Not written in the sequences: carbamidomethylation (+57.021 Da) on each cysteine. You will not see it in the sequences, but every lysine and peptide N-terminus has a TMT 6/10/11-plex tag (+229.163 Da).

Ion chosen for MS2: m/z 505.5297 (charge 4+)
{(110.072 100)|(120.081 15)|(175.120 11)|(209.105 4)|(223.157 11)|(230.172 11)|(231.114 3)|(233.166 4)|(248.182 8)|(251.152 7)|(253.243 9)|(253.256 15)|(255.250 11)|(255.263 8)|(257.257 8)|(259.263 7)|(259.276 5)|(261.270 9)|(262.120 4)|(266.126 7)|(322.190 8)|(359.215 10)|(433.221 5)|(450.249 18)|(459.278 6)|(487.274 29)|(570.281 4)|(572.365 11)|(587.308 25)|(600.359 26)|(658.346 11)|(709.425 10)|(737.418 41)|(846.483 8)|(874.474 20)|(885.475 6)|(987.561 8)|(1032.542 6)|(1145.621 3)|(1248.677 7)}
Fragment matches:
y1 +R: 175.120
y2 +F: 322.190
y3 +Q: 450.249
y4 +H: 587.308
y5 +A: 658.346
y7 +NL: 885.475
y8 +F: 1032.542
y9 +L: 1145.621
b1 +E: 359.215
b2 +Q: 487.274
b3 +L: 600.359
b4 +H: 737.418
b5 +H: 874.474
b6 +L: 987.561
b8 +FN: 1248.677
y3-NH3: 433.221
y4-NH3: 570.281
a2: 459.278
a3: 572.365
a4: 709.425
a5: 846.483
int AH: 209.105
int LH-CO: 223.157
int LH: 251.152
int FN: 262.120
int HQ: 266.126
imm(H): 110.072
imm(F): 120.081
whole tag: 230.172
Call: EQLHHLFNLAHQFR (confidence 99%)
Formula: C90[13C]4H140N27[15N]O22; Monoisotopic mass: 2018.0802 Da; Mass error: +4.7 ppm; Backbone bonds with an ion: 13 of 13; Source protein: Multifunctional protein CAD (MGAL_10B027327, A0A8B6FPV1); Organism: Mytilus galloprovincialis; Order taken from the database: none

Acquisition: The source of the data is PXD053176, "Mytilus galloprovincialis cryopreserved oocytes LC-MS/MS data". The sample under study is from Mytilus galloprovincialis. Sample conditions: material: oocytes; multiplexed conditions: seawater control, DMSO 1.5 M, ethylene glycol 1.5 M, each cryoprotectant with flash freezing or monitored slow freezing; fraction: 8. Protein digestion was performed with trypsin. What were the spectra measured on? LTQ Orbitrap Elite.